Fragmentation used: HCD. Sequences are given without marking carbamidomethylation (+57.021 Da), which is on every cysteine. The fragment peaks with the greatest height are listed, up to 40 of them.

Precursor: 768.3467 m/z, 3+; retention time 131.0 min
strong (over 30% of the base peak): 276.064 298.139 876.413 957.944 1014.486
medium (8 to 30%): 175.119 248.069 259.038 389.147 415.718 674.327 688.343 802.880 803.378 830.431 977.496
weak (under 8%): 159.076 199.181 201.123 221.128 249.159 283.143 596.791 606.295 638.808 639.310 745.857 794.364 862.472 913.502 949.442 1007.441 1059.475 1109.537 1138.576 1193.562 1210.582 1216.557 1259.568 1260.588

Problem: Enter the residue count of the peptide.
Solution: A total of 18 residues.

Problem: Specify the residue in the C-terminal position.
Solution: Arginine, R.

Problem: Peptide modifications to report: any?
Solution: The answer is no.

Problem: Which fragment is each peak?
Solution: y1 +R at 175.119, y5 at 674.327, y6 +R at 830.431, y6^2 at 415.718, y10^2 at 638.808, y11^2 +V at 688.343, y12^2 +D at 745.857, y13^2 +N at 802.880, y14^2 +F at 876.413, y15^2 +Y at 957.944, y16^2 +I at 1014.486, b2 +DC at 276.064, b3 +I at 389.147, y8-NH3 at 1059.475, y13-NH3^2 at 794.364, a2 at 248.069, int(SL) at 201.123, y10^2+i at 639.310, y13^2+i at 803.378

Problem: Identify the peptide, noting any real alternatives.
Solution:
  DCIYFNDVSLMDRPLCER [99%]

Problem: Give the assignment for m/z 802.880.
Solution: Identity of m/z 802.880: y13^2 - the last 13 residues (NDVSLMDRPLCER), charge 2+.